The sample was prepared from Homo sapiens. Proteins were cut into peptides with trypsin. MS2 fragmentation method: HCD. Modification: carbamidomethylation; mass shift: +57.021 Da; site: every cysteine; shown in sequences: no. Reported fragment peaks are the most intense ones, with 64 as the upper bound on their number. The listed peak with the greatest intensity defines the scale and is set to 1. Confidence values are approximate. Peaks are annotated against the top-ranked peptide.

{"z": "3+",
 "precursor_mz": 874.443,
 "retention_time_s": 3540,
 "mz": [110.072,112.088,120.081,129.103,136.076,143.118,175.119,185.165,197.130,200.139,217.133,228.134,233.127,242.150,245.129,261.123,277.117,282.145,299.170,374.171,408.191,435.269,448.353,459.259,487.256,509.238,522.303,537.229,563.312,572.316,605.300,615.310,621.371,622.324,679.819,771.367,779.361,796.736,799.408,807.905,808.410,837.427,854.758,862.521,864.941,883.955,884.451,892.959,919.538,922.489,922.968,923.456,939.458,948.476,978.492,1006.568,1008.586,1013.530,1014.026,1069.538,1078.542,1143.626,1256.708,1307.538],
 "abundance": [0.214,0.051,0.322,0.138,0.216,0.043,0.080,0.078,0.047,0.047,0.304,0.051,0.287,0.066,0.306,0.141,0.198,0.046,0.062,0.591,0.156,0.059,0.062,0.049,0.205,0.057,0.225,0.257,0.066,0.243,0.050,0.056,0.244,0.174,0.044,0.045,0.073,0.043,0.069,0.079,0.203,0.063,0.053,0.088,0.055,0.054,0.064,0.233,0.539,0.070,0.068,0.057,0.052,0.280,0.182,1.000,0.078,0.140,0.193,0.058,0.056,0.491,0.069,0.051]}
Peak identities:
| m/z | ion |
|---|---|
| 1006.57 | y10 |
| 374.17 | internal PFE |
| 919.54 | y9 |
| 1143.63 | y11 |
| 120.08 | Imm-F |
| 245.13 | internal PF |
| 217.13 | internal PF-CO |
| 233.13 | a2 |
| 948.48 | b8 |
| 537.23 | b4 |
| 621.37 | y5 |
| 572.32 | y11^2 |
| 522.30 | y4 |
| 136.08 | Imm-Y |
| 110.07 | Imm-H |
| 487.26 | internal PFEI |
| 277.12 | internal FE |
| 408.19 | b3 |
| 261.12 | b2 |
| 862.52 | y8 |
| 175.12 | y1 |
| 922.49 | y18^2 |
| 1256.71 | y12 |
| 242.15 | internal IQ |
| 563.31 | y11-H2O^2 |
| 837.43 | y16^2 |
| 299.17 | internal IQG |
| 435.27 | y3 |
| 509.24 | a4 |
| 615.31 | internal PFEIQ |
| 112.09 | Imm-R-NH3 |
Suggested sequence: YPFEIQGIAGCELHSGGAIVSFLR, secure
Mods: only the fixed ones
Bond coverage: 14 of 23
Source protein: T-cell surface glycoprotein CD1b (CD1B, P29016)
Protein positions: 110-133
Precursor neutral mass: 2620.307 Da
Stretches of unproven order: Y1-P2, I5-Q6, G7-I8, A9-E12, G17-I19, F22-L23